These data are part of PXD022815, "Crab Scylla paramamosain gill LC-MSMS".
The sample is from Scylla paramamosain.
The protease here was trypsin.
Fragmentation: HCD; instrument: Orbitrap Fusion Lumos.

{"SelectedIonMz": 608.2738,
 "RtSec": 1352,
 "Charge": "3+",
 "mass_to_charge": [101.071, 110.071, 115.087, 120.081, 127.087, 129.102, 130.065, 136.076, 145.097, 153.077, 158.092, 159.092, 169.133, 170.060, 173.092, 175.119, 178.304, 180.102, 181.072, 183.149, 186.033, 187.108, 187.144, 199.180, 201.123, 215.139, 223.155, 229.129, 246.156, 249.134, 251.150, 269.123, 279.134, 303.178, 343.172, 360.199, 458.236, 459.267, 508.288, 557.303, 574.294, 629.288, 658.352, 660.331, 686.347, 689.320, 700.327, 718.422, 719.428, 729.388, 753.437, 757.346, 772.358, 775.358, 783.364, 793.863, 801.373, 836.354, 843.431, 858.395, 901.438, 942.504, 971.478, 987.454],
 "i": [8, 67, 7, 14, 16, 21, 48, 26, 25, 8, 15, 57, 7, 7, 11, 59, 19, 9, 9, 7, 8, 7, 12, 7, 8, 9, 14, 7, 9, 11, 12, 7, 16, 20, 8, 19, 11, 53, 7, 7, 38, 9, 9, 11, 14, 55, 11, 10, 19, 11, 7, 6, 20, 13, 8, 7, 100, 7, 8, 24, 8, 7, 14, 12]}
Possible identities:
1. TAERVEDWM[+15.9949]DDVNAR (confidence 99%)
Elemental formula: C74H115N23O29S | Calculated monoisotopic mass: 1821.7952 Da | Precursor error: +2.4 ppm | Share of listed intensity explained: 50% | Bond coverage: 12 of 14 | Source protein: Pyruvate kinase (O3P69_019659, A0AAW0SXD5) | Taxon: Scylla paramamosain | Neutral mass: 1821.800 Da
Explained peaks: y1 at 175.119; y2 at 246.156; y3 at 360.199; y4 at 459.267; y5 at 574.294; y6 at 689.320; y7 at 836.354; b2 at 173.092; b4 at 458.236; b5 at 557.303; b6 at 686.347; b7 at 801.373; b8 at 987.454; y1-NH3 at 158.092; y2-NH3 at 229.129; y3-NH3 at 343.172; y5-NH3++ at 279.134; y7-CH4SO at 772.358; b7-H2O at 783.364; a2 at 145.097; a6 at 658.352; imm. W at 159.092